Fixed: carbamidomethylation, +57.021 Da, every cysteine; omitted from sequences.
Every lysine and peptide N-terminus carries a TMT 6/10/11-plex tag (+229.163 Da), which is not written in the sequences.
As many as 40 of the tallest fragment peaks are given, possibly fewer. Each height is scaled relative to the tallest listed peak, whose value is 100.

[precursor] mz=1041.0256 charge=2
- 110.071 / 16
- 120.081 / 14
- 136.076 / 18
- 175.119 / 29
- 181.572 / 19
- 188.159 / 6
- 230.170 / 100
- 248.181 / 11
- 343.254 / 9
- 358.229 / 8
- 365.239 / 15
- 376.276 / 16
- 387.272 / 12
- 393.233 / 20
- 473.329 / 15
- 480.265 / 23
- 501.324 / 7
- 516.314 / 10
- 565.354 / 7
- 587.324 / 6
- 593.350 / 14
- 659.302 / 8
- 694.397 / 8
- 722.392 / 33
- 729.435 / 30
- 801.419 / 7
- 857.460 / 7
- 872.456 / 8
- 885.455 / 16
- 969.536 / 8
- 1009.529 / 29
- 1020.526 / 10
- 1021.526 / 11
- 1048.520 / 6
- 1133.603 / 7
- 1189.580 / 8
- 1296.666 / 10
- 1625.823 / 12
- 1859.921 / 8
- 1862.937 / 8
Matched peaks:
136.076,immonium Y
175.119,y1
230.170,intact tag
365.239,a1
387.272,y3
393.233,b1
480.265,b2
516.314,y4
565.354,a3
593.350,b3
694.397,a4
722.392,b4
857.460,a5
885.455,b5
969.536,y9-CH4SO
1020.526,a6
1021.526,a6 13C
1048.520,b6
Best hit: YSLEYYM[+15.9949]GLAEELVR
Estimated confidence: 99%
Modified residues: oxidation on M7; Molecular formula: C92[13C]4H146N19[15N]O29S; Precursor mass error: -1.1 ppm; Backbone bonds with an ion: 9 of 14; Observed mass: 2080.037 Da

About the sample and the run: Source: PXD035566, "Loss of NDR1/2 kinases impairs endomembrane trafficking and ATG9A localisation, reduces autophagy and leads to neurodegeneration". Taxon: Mus musculus. Hippocampus lysis, trypsin digestion, TMT 10-plex labelling, pooling, C18 cleanup, sequential TiO2/Fe-NTA phosphoenrichment (flow-through for total proteome), high-pH reversed-phase fractionation; DDA on Orbitrap Eclipse with HCD MS2 or SPS MS3. The sample: strain: C57BL/6J background; material: hippocampus; time: postnatal day 20; extract: total proteome (phospho-enrichment flow-through), high-pH reversed-phase fraction; tmt mix: 5 control and 5 Ndr1/2 double knockout hippocampi; fraction: high-pH fraction 4. Peptides were generated by digestion with trypsin. The spectra come from Orbitrap Eclipse, and fragmentation was by HCD.